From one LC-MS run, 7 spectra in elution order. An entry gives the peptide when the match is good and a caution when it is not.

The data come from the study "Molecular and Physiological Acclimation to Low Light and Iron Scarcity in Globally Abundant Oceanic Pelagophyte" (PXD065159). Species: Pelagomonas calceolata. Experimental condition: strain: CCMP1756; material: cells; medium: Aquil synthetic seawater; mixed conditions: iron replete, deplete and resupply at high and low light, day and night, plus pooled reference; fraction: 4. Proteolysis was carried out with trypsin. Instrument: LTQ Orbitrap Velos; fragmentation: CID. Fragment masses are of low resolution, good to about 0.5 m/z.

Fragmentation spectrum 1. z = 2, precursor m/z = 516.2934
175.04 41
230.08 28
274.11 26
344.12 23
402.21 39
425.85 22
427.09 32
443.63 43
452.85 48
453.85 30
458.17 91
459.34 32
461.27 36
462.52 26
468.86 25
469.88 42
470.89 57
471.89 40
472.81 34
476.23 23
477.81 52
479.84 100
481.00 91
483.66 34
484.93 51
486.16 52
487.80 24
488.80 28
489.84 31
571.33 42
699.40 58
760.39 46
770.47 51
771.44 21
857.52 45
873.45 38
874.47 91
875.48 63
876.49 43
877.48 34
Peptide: [TMT6plex]-NNLQASR
Reliability: 85%
Other contenders: something unlisted, probability 15%
Modified residues: a TMT 6/10/11-plex tag on the N-terminus | Molecular formula: C39[13C]4H75N14[15N]O14 | Mass error: +0.0 ppm | Share of listed intensity explained: 25% | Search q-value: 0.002
Explained peaks:
175.04 41 y1
230.08 28 ?
274.11 26 ?
344.12 23 b1
402.21 39 ?
425.85 22 ?
427.09 32 ?
443.63 43 ?
452.85 48 ?
453.85 30 ?
458.17 91 b2
459.34 32 b2 iso1
461.27 36 y4
462.52 26 ?
468.86 25 ?
469.88 42 ?
470.89 57 ?
471.89 40 ?
472.81 34 ?
476.23 23 ?
477.81 52 ?
479.84 100 ?
481.00 91 ?
483.66 34 ?
484.93 51 ?
486.16 52 ?
487.80 24 ?
488.80 28 ?
489.84 31 ?
571.33 42 b3
699.40 58 b4
760.39 46 ?
770.47 51 b5
771.44 21 b5 iso1
857.52 45 b6
873.45 38 ?
874.47 91 ?
875.48 63 ?
876.49 43 ?
877.48 34 ?

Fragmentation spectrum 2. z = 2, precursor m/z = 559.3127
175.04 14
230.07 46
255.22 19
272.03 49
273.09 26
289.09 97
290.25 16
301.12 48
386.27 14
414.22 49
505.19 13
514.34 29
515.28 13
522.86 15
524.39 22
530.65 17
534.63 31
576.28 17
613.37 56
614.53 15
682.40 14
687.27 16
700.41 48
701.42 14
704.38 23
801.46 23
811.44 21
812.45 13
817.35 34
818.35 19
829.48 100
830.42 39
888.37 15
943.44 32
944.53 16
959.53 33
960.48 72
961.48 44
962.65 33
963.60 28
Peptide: [TMT6plex]-ALQASENR
Reliability: 98%
Modified residues: a TMT 6/10/11-plex tag on the N-terminus | Molecular formula: C43[13C]4H81N14[15N]O16 | Mass error: +1.6 ppm | Share of listed intensity explained: 67% | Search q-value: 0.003
Explained peaks:
175.04 14 y1
230.07 46 ?
255.22 19 ?
272.03 49 y2-NH3
273.09 26 ?
289.09 97 y2
290.25 16 ?
301.12 48 b1
386.27 14 a2
414.22 49 b2
505.19 13 y4
514.34 29 a3
515.28 13 ?
522.86 15 ?
524.39 22 b3-H2O
530.65 17 ?
534.63 31 ?
576.28 17 y5
613.37 56 b4
614.53 15 b4 iso1
682.40 14 b5-H2O
687.27 16 y6-NH3
700.41 48 b5
701.42 14 b5 iso1
704.38 23 y6
801.46 23 a6
811.44 21 b6-H2O
812.45 13 b6-H2O iso1
817.35 34 y7
818.35 19 y7 iso1
829.48 100 b6
830.42 39 b6 iso1
888.37 15 ?
943.44 32 b7
944.53 16 b7 iso1
959.53 33 ?
960.48 72 ?
961.48 44 ?
962.65 33 ?
963.60 28 ?

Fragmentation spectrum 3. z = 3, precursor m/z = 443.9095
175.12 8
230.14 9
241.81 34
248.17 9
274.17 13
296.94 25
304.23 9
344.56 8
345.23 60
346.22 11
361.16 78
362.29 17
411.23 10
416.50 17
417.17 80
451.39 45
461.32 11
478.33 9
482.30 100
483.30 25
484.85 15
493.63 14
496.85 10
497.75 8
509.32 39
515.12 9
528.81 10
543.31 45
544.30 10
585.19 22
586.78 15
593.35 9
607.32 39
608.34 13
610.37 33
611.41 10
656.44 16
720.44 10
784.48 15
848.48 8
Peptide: [TMT6plex]-TM[Oxidation]ELQHAVR
Reliability: 99%
Modified residues: a TMT 6/10/11-plex tag on the N-terminus and oxidation on M2 | Molecular formula: C53[13C]4H97N16[15N]O17S | Mass error: -0.5 ppm | Share of listed intensity explained: 51% | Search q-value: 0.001
Explained peaks:
175.12 8 y1
230.14 9 ?
241.81 34 y4^2
248.17 9 ?
274.17 13 y2
296.94 25 ?
304.23 9 ?
344.56 8 ?
345.23 60 y3
346.22 11 ?
361.16 78 b4^2
362.29 17 ?
411.23 10 ?
416.50 17 ?
417.17 80 ?
451.39 45 ?
461.32 11 ?
478.33 9 b2
482.30 100 y4
483.30 25 y4 iso1
484.85 15 ?
493.63 14 b6^2
496.85 10 ?
497.75 8 ?
509.32 39 ?
515.12 9 ?
528.81 10 b7^2
543.31 45 ?
544.30 10 ?
585.19 22 ?
586.78 15 ?
593.35 9 y5-NH3
607.32 39 b3
608.34 13 b3 iso1
610.37 33 y5
611.41 10 y5 iso1
656.44 16 ?
720.44 10 b4
784.48 15 ?
848.48 8 b5

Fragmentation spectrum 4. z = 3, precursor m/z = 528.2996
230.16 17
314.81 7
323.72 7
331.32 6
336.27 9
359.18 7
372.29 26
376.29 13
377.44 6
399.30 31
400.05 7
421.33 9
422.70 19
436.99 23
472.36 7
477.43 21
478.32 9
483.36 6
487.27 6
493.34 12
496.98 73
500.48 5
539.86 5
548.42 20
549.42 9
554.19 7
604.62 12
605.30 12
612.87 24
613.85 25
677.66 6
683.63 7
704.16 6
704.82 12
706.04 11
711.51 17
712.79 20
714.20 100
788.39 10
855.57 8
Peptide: [TMT6plex]-ELRDEYATK[TMT6plex]
Reliability: 99%
Modified residues: a TMT 6/10/11-plex tag on the N-terminus and a TMT 6/10/11-plex tag on K9 | Molecular formula: C64[13C]8H117N15[15N]2O22 | Mass error: +0.1 ppm | Share of listed intensity explained: 31% | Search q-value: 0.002
Explained peaks:
230.16 17 ?
314.81 7 b3^2
323.72 7 ?
331.32 6 a1
336.27 9 ?
359.18 7 b1
372.29 26 b4^2
376.29 13 y1
377.44 6 ?
399.30 31 ?
400.05 7 ?
421.33 9 ?
422.70 19 ?
436.99 23 b5^2
472.36 7 b2
477.43 21 y2
478.32 9 ?
483.36 6 ?
487.27 6 ?
493.34 12 ?
496.98 73 ?
500.48 5 ?
539.86 5 ?
548.42 20 y3
549.42 9 y3 iso1
554.19 7 b7^2
604.62 12 b8^2
605.30 12 ?
612.87 24 y8^2
613.85 25 ?
677.66 6 ?
683.63 7 ?
704.16 6 ?
704.82 12 ?
706.04 11 ?
711.51 17 y4
712.79 20 ?
714.20 100 ?
788.39 10 ?
855.57 8 ?

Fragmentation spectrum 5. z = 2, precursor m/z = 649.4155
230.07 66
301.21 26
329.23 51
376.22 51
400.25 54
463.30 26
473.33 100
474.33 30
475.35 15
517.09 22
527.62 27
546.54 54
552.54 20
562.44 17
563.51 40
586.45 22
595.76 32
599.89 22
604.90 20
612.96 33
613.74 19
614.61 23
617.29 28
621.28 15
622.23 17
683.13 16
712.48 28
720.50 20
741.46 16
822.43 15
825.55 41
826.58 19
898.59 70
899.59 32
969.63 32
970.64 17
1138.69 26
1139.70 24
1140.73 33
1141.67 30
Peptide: [TMT6plex]-VAPSQLPK[TMT6plex]
Reliability: 80%
Other contenders: something unlisted, probability 20%
Explained peaks:
230.07 66 ?
301.21 26 a1
329.23 51 b1
376.22 51 y1
400.25 54 b2
463.30 26 ?
473.33 100 y2
474.33 30 y2 iso1
475.35 15 ?
517.09 22 ?
527.62 27 ?
546.54 54 ?
552.54 20 ?
562.44 17 ?
563.51 40 ?
586.45 22 y3
595.76 32 ?
599.89 22 ?
604.90 20 ?
612.96 33 ?
613.74 19 ?
614.61 23 ?
617.29 28 ?
621.28 15 ?
622.23 17 ?
683.13 16 ?
712.48 28 b5
720.50 20 ?
741.46 16 ?
822.43 15 ?
825.55 41 b6
826.58 19 b6 iso1
898.59 70 y6
899.59 32 y6 iso1
969.63 32 y7
970.64 17 y7 iso1
1138.69 26 ?
1139.70 24 ?
1140.73 33 ?
1141.67 30 ?

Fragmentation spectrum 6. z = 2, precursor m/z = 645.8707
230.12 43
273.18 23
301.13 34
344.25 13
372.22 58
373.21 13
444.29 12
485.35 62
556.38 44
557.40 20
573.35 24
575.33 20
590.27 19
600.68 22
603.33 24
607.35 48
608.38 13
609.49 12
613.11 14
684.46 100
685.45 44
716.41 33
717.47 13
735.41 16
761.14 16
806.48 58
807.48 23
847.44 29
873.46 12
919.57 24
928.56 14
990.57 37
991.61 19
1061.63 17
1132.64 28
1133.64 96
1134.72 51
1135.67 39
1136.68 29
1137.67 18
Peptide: [TMT6plex]-AAIAQPFSTR
Reliability: 95%
Modified residues: a TMT 6/10/11-plex tag on the N-terminus | Molecular formula: C55[13C]4H96N15[15N]O16 | Mass error: -2.0 ppm | Share of listed intensity explained: 55% | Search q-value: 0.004
Explained peaks:
230.12 43 ?
273.18 23 a1
301.13 34 b1
344.25 13 a2
372.22 58 b2
373.21 13 b2 iso1
444.29 12 ?
485.35 62 b3
556.38 44 b4
557.40 20 b4 iso1
573.35 24 ?
575.33 20 ?
590.27 19 y5-NH3
600.68 22 ?
603.33 24 ?
607.35 48 y5
608.38 13 y5 iso1
609.49 12 ?
613.11 14 ?
684.46 100 b5
685.45 44 b5 iso1
716.41 33 ?
717.47 13 ?
735.41 16 y6
761.14 16 ?
806.48 58 y7
807.48 23 y7 iso1
847.44 29 ?
873.46 12 ?
919.57 24 y8
928.56 14 b7
990.57 37 y9
991.61 19 y9 iso1
1061.63 17 ?
1132.64 28 ?
1133.64 96 ?
1134.72 51 ?
1135.67 39 ?
1136.68 29 ?
1137.67 18 ?

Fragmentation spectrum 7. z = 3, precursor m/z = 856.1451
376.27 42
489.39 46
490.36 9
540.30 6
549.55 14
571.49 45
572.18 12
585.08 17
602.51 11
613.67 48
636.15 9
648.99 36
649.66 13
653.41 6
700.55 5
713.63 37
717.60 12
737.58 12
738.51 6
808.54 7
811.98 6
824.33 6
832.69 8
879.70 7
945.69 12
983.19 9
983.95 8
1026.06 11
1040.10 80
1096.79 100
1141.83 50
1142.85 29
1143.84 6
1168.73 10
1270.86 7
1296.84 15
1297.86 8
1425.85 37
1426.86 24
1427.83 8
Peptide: unassigned